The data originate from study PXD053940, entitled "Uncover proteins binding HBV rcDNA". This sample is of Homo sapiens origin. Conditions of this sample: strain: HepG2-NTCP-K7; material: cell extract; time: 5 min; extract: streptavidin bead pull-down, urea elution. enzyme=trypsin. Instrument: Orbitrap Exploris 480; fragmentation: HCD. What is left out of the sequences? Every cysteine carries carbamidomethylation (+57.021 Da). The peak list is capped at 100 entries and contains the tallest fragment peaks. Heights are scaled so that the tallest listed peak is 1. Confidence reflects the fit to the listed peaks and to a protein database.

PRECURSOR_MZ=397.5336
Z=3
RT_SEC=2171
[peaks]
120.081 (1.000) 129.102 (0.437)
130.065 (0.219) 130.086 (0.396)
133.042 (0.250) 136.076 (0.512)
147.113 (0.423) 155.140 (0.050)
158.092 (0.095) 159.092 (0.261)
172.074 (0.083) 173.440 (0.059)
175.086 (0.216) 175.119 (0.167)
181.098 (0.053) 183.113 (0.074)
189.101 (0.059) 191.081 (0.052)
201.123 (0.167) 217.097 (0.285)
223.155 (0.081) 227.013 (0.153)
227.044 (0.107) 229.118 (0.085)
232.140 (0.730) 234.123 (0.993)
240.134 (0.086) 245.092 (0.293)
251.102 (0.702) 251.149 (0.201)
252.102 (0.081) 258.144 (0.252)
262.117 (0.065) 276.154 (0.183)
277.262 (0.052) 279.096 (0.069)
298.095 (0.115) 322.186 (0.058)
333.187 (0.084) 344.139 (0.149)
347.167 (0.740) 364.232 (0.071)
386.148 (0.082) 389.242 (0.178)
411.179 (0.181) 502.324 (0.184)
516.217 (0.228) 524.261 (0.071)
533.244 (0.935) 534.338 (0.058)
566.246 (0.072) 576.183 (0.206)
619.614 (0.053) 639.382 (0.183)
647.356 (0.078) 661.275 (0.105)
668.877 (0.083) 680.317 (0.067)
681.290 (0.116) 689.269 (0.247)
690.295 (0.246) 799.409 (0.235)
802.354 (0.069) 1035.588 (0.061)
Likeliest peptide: IDYCHLIEK [confident, 99%]
Modifications: only the fixed ones
Theoretical neutral mass: 1189.5801 Da
Share of listed intensity explained: 32%
Taxon: Homo sapiens
Precursor neutral mass: 1189.579 Da
Residues the ladder does not order: I1-D2
Annotated peaks: {"147.113": "y1", "276.154": "y2", "389.242": "y3", "502.324": "y4", "639.382": "y5", "799.409": "y6", "229.118": "b2", "689.269": "b5", "802.354": "b6", "129.102": "y1-H2O", "130.086": "y1-NH3", "258.144": "y2-H2O", "201.123": "a2", "661.275": "a5", "364.232": "HLI internal", "411.179": "CHL internal", "524.261": "CHLI internal", "576.183": "DYCH internal", "133.042": "imm(C(cam))", "136.076": "imm(Y)"}